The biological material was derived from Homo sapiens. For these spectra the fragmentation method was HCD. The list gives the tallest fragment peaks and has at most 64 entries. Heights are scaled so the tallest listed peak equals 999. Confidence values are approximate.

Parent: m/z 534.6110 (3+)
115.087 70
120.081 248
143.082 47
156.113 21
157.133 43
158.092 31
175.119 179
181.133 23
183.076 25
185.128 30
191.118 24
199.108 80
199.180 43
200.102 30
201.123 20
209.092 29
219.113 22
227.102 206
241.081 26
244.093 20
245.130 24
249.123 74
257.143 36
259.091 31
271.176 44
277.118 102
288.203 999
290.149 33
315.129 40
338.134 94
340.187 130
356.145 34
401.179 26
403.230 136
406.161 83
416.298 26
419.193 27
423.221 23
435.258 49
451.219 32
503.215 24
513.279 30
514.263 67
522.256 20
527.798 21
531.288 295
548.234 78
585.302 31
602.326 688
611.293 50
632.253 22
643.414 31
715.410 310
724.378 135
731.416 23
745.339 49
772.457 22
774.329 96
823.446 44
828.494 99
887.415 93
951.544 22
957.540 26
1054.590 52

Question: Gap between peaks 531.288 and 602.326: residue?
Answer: The difference is 71.038, which corresponds to alanine (A), residue mass 71.037.

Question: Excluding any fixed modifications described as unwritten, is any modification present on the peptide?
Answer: No modifications to list.

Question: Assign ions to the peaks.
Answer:
- y1 +R, 175.119
- y2 +I, 288.203
- y3 +D, 403.230
- y4 +Q, 531.288
- y5 +A, 602.326
- y6 +L, 715.410
- y7 +L, 828.494
- y8 +E, 957.540
- y9 +P, 1054.590
- y9++, 527.798
- b2 +AA, 143.082
- b3 +F, 290.149
- b4 +E, 419.193
- b5 +E, 548.234
- b7 +PE, 774.329
- b8 +L, 887.415
- y1-NH3, 158.092
- y2-NH3, 271.176
- y4-H2O, 513.279
- y4-NH3, 514.263
- y4-H2O++, 257.143
- y5-NH3, 585.302
- b4-H2O, 401.179
- a2, 115.087
- internal LA-CO, 157.133
- internal LA, 185.128
- internal AF-CO, 191.118
- internal EP-CO, 199.108
- internal AQ, 200.102
- internal EP-H2O, 209.092
- internal AF, 219.113
- internal EP, 227.102
- internal EE-H2O, 241.081
- internal QD, 244.093
- internal FE-CO, 249.123
- internal EE, 259.091
- internal FE, 277.118
- internal AQD, 315.129
- internal EEP-H2O, 338.134
- internal PEL, 340.187
- internal EEP, 356.145
- internal FEE, 406.161
- internal FEEP, 503.215
- immonium F, 120.081

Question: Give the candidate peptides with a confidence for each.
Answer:
1. AAFEEPELLAQDIR	99%

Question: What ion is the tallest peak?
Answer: The annotation at m/z 288.203 is y2, which stands for the last 2 residues (IR), charge 1+.